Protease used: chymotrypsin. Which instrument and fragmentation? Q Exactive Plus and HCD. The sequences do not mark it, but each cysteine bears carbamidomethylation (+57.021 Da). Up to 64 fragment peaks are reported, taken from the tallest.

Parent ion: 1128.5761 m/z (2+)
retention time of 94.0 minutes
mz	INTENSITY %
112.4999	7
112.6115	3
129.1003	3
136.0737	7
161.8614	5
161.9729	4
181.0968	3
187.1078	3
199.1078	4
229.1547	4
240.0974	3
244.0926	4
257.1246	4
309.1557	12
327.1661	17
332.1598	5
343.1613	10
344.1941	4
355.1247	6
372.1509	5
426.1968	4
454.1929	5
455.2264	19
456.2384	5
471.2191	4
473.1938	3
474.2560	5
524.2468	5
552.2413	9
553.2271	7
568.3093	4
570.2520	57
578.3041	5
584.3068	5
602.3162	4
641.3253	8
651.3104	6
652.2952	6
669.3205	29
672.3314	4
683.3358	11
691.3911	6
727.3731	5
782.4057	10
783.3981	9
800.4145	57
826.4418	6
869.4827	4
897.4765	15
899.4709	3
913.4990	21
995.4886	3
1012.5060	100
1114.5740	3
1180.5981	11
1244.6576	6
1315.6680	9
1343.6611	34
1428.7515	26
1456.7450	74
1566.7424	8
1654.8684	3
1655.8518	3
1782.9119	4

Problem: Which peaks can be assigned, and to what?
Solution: 136.0737 -> immonium Y | 181.0968 -> internal-PT-H2O | 199.1078 -> internal-PT | 244.0926 -> internal-QD | 257.1246 -> internal-QQ | 309.1557 -> internal-PTQ-H2O | 327.1661 -> internal-PTQ | 332.1598 -> internal-PAY | 343.1613 -> b3 | 372.1509 -> internal-QQD | 455.2264 -> internal-PTQQ | 471.2191 -> internal-QQDV | 474.2560 -> y4 | 570.2520 -> internal-PTQQD | 584.3068 -> y5-H2O | 602.3162 -> y5 | 669.3205 -> internal-PTQQDV | 672.3314 -> b12^2+ | 727.3731 -> b6 | 782.4057 -> y7-H2O | 800.4145 -> y7 | 826.4418 -> b7 | 869.4827 -> a8 | 897.4765 -> b8 | 913.4990 -> y8 | 995.4886 -> b9-NH3 | 1012.5060 -> b9 | 1180.5981 -> b11 | 1244.6576 -> y11 | 1315.6680 -> a12 | 1343.6611 -> b12 | 1428.7515 -> a13 | 1456.7450 -> b13 | 1782.9119 -> b16

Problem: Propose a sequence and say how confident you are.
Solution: LNDLDRVADPAYLPTQQDVL
Conf.: 99%

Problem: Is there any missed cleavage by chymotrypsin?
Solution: 3, after L1, L4 and Y12.

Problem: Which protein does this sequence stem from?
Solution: Guanine nucleotide-binding protein G(q) subunit alpha (GNAQ, P50148), residues 161 to 180.

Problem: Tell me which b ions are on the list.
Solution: b3, b6, b7, b8, b9, b11, b12, b13 and b16.

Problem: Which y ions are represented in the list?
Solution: y4, y5, y7, y8 and y11.